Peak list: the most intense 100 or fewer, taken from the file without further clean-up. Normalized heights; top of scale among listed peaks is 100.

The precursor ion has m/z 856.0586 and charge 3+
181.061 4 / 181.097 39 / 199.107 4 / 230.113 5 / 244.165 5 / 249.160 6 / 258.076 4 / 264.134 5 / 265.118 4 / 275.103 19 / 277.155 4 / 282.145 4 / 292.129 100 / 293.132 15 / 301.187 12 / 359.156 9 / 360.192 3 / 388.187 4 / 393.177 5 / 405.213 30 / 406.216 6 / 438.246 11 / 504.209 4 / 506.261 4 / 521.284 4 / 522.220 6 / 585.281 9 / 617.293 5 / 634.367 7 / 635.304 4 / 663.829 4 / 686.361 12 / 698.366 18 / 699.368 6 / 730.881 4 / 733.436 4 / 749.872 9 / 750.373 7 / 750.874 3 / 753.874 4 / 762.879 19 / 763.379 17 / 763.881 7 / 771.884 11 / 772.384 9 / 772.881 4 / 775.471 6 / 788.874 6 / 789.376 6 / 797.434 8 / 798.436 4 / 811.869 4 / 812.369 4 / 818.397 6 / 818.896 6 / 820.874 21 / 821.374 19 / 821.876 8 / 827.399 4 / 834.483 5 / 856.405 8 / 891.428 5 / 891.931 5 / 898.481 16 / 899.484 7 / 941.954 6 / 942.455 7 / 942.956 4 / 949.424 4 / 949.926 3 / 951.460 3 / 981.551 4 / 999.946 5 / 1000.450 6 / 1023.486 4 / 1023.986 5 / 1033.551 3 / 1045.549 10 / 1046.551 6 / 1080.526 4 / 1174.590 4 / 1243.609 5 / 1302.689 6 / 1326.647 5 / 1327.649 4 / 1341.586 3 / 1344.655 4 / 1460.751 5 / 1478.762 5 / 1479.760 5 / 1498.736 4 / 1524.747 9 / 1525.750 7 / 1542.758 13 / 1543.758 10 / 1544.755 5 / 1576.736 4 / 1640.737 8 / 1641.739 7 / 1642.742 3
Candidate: YQLYTGAEPTTS(ph)EFTVLM(ox)HGPK
Posterior probability: 95%
Mods: phosphorylation on S12 and oxidation on M18; Molecular formula: C112H169N26O39PS; Calculated monoisotopic mass: 2565.1499 Da; Error: +1.6 ppm; Share of listed intensity explained: 71%; Bond coverage: 16 of 21; From protein: Sarcalumenin (Srl, Q7TQ48); Position in protein: 120-141; Organism: Mus musculus
Peak assignments:
y2: 244.17
y3: 301.19
y4: 438.25
y5: 585.28
y6: 698.37
y7: 797.43
y8: 898.48
y9: 1045.55
y10: 1174.59
y11: 1341.59
y14: 1640.74
y14++: 820.87
y17++: 949.42
y18++: 999.95
b2: 292.13
b3: 405.21
b9: 1023.49
y5-CH4SO: 521.28
y6-CH4SO: 634.37
y7-CH4SO: 733.44
y8-CH4SO: 834.48
y9-CH4SO: 981.55
y11-H3PO4: 1243.61
y12-H3PO4: 1344.66
y14-H3PO4: 1542.76
y14-CH4SO: 1576.74
y14-H3PO4++: 771.88
y14-CH4SO++: 788.87
y14-H2O++: 811.87
b2-NH3: 275.10
b3-NH3: 388.19
a2: 264.13
internal PT-H2O: 181.10
internal PT: 199.11
internal TGA: 230.11
internal LY-CO: 249.16
internal YT: 265.12
internal LY: 277.16
internal TGAE: 359.16
internal VLM(ox): 360.19
internal YTGA: 393.18
internal QLYT: 506.26
b2 isotope: 293.13
b3 isotope: 406.22
y6 isotope: 699.37
y14-H3PO4++ isotope: 772.38
y14-H3PO4++ 2nd isotope: 772.88
y14-CH4SO++ isotope: 789.38
y7 isotope: 798.44
y14-H2O++ isotope: 812.37
y14++ isotope: 821.37
y14++ 2nd isotope: 821.88
y8 isotope: 899.48
y17++ isotope: 949.93
y18++ isotope: 1000.45
y9 isotope: 1046.55
y14-H3PO4 isotope: 1543.76
y14-H3PO4 2nd isotope: 1544.76
y14 isotope: 1641.74
y14 2nd isotope: 1642.74

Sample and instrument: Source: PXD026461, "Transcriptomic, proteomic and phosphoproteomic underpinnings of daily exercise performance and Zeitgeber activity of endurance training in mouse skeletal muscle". The sample was prepared from Mus musculus.